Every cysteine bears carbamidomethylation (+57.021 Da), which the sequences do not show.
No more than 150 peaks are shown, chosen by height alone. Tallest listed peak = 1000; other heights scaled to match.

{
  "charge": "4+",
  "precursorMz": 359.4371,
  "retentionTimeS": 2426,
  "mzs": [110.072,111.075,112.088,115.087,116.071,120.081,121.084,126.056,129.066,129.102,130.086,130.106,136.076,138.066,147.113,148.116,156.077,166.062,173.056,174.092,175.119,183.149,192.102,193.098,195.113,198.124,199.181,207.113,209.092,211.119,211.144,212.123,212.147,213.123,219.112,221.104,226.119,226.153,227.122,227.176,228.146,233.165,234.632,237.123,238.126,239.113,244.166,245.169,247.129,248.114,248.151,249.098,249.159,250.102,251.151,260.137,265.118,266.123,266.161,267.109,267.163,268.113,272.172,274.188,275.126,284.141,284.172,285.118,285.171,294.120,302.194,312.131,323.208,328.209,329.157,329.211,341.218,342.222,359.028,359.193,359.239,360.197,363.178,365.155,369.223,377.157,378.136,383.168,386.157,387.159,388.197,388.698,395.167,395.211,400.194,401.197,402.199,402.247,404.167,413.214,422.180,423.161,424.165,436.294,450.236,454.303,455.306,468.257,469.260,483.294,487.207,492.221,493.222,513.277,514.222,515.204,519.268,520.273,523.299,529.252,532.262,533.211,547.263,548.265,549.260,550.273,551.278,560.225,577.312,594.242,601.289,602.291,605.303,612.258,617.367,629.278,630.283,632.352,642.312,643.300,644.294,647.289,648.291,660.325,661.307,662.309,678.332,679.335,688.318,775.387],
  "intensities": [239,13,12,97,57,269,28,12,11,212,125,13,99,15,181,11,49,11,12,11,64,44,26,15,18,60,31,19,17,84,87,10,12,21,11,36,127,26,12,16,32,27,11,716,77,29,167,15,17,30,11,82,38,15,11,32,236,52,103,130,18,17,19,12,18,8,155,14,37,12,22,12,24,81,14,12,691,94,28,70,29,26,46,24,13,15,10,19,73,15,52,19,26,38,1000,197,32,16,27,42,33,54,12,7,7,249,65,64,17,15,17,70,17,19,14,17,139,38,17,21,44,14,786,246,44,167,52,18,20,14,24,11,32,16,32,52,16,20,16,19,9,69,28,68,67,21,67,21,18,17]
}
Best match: ARGDFLPQHEHK
Estimated confidence: 0.99
Competing matches: none
Modifications: none | Intensity explained: 57% | Backbone bonds with an ion: 9 of 11 | Protein match: Zinc finger FYVE domain-containing protein 16 (ZFYVE16, Q7Z3T8) | Position in protein: 393-404 | Taxon: Homo sapiens | Neutral mass: 1433.719 Da | Order not fixed by the main ion series: A1-R2, G3-D4
Annotated peaks:
400.194: b(4)
547.263: b(5)
120.081: imm F
548.265: b(5) iso1
110.072: imm H
129.102: y(1)-H2O
401.197: b(4) iso1
147.113: y(1)
550.273: y(4)
284.172: y(2)
519.268: a(5)
267.109: int. HE
226.119: int. PQ
130.086: y(1)-NH3
266.161: y(2)-H2O
211.144: int. LP
211.119: b(2)-NH3
249.098: int. HE-H2O
386.157: int. HEH-H2O
492.221: int. PQHE
660.325: y(5)-H2O
678.332: y(5)
661.307: y(5)-NH3
198.124: int. PQ-CO
551.278: y(4) iso1
629.278: int. PQHEH
388.197: y(6)^2+
266.123: int. QH
363.178: int. PQH
183.149: int. LP-CO
532.262: y(4)-H2O
413.214: y(3)
520.273: a(5) iso1
228.146: b(2)
402.199: b(4) iso2
239.113: int. HE-CO
121.084: imm F iso1
404.167: int. HEH
395.167: int. QHE
662.309: y(5)-NH3 iso1
679.335: y(5) iso1
529.252: b(5)-H2O
383.168: b(4)-NH3
388.698: y(6)^2+ iso1
207.113: y(3)^2+
267.163: y(2)-H2O iso1
775.387: y(6)
268.113: int. HE iso1
493.222: int. PQHE iso1
630.283: int. PQHEH iso1
387.159: int. HEH-H2O iso1
250.102: int. HE-H2O iso1
377.157: int. QHE-H2O
329.157: int. RGD
111.075: imm H iso1
130.106: y(1)-H2O iso1
112.088: imm R-NH3
173.056: int. GD
212.147: int. LP iso1
227.122: int. PQ iso1
148.116: y(1) iso1
212.123: b(2)-NH3 iso1

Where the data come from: The biological source of the sample is Homo sapiens. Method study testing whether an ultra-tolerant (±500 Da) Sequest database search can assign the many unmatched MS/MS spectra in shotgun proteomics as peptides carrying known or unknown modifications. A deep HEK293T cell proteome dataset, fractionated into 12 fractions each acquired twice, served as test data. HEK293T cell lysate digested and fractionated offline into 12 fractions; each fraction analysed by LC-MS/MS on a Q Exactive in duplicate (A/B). Recorded for this sample: strain: HEK293T; material: cells; method: Q Exactive, data-dependent MS/MS. Peptides were produced with trypsin as the protease. Ions fragmented via HCD.